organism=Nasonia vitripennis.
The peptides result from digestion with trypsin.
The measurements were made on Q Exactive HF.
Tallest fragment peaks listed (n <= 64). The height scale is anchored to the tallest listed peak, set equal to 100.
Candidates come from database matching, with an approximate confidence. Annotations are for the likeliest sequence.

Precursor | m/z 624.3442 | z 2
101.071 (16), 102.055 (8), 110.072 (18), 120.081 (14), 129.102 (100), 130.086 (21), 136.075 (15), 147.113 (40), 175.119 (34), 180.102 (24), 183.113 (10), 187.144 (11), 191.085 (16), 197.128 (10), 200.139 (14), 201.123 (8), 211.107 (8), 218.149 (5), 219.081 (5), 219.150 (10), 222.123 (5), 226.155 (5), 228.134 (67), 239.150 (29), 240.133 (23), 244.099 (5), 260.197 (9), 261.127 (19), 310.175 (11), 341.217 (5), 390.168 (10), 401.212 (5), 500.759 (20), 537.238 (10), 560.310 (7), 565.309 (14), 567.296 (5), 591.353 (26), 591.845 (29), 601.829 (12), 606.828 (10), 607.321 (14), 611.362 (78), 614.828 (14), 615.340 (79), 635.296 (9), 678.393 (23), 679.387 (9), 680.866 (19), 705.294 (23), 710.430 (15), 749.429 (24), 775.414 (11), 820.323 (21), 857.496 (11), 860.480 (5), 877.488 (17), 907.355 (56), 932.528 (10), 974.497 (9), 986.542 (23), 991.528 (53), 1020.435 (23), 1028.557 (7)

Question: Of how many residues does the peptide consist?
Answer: 10 residues.

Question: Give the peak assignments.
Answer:
175.119: y1
565.309: y4
678.393: y5
749.429: y6
877.488: y7
991.528: y8
974.497: y8-NH3
239.150: b2-H2O
240.133: b2-NH3
101.071: a1
615.340: precursor-H2O++
136.075: imm(Y)

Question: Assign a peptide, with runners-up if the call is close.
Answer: QKNQALNYLR
Chance of being right: 99%
Likely also present: INISDGSC[+57.0215]PER (2+), giving b2 228.134, b3 341.217, y3 401.212, y6 705.294, y7 820.323, y8 907.355, y9 1020.435